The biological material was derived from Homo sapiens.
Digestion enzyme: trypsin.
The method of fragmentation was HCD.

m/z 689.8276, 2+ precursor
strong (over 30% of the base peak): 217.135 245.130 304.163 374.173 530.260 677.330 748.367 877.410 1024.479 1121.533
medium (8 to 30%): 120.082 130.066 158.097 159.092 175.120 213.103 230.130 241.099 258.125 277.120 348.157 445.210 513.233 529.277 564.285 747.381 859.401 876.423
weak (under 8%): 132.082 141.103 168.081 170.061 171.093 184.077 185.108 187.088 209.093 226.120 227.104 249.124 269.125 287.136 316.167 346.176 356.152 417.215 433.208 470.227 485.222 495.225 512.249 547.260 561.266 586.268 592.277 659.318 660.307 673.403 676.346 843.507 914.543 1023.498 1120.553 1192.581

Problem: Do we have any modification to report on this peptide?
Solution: Yes, record deamidation on Q9.

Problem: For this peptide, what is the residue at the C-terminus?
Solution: Residue: arginine (R).

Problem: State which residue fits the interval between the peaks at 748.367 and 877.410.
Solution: The distance between the peaks is 129.043, which fits the residue mass of glutamate (E), 129.043.

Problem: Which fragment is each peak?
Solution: 175.120 y1, 304.163 y2, 433.208 y3, 530.260 y4, 677.330 y5, 748.367 y6, 877.410 y7, 1024.479 y8, 1121.533 y9, 561.266 y9(2+), 258.125 b2, 287.136 y2-17, 512.249 y4-18, 513.233 y4-17, 659.318 y5-18, 660.307 y5-17, 859.401 y7-18, 230.130 a2, 217.135 int(PF-28), 227.104 int(PQ(deam)), 245.130 int(PF), 249.124 int(FE-28), 277.120 int(FE), 316.167 int(APF), 348.157 int(FEA), 374.173 int(PFE), 445.210 int(APFE), 495.225 int(FEAF), 592.277 int(PFEAF), 120.082 immonium F, 159.092 immonium W

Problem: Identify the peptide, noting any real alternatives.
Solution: WAPFEAFPQ(deam)ER
Confidence in the match: almost certain, 99%
Not ruled out: n/a

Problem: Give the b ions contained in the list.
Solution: b2.

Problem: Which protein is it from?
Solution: Kelch-like protein 40 (KLHL40, Q2TBA0), residues 537 to 547.

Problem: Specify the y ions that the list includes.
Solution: y1, y2, y3, y4, y5, y6, y7, y8 and y9.